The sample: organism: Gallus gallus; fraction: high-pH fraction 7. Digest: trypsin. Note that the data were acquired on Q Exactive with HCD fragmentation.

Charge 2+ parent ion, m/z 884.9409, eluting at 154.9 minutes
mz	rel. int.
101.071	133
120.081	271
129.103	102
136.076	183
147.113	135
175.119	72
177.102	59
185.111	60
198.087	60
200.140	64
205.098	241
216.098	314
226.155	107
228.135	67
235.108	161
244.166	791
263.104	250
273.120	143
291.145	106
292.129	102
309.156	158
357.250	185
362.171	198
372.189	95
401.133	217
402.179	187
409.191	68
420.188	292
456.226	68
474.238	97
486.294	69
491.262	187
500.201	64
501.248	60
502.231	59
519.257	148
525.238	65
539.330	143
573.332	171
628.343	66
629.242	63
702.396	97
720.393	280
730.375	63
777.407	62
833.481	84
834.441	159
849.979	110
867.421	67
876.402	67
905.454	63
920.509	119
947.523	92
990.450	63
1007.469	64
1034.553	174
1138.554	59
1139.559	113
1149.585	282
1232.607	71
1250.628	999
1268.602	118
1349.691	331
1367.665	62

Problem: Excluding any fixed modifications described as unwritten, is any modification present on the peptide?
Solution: None to report.

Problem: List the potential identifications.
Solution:
  FGSQVTDNSIFSELPK (confidence 99%)

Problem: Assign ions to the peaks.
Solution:
immonium Q	101.071
immonium F	120.081
y(1)-H2O+	129.103
y(1)+	147.113
a(2)+	177.102
internal-SQ-H2O	198.087
internal-QV-CO	200.140
b(2)+	205.098
internal-SQ	216.098
y(2)-H2O+	226.155
internal-QV	228.135
internal-FS	235.108
y(2)+	244.166
internal-GSQ	273.120
b(3)+	292.129
y(3)+	357.250
internal-GSQV	372.189
b(4)-H2O+	402.179
b(4)+	420.188
y(4)+	486.294
a(5)+	491.262
b(5)-H2O+	501.248
b(5)-NH3+	502.231
b(5)+	519.257
y(6)+	720.393
y(13)-H2O++	730.375
y(7)+	833.481
y(8)+	920.509
y(9)+	1034.553
y(10)+	1149.585
y(11)-H2O+	1232.607
y(11)+	1250.628
y(12)+	1349.691

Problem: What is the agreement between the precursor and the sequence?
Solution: Referenced to the computed m/z of 884.9412, the error is -0.4 ppm.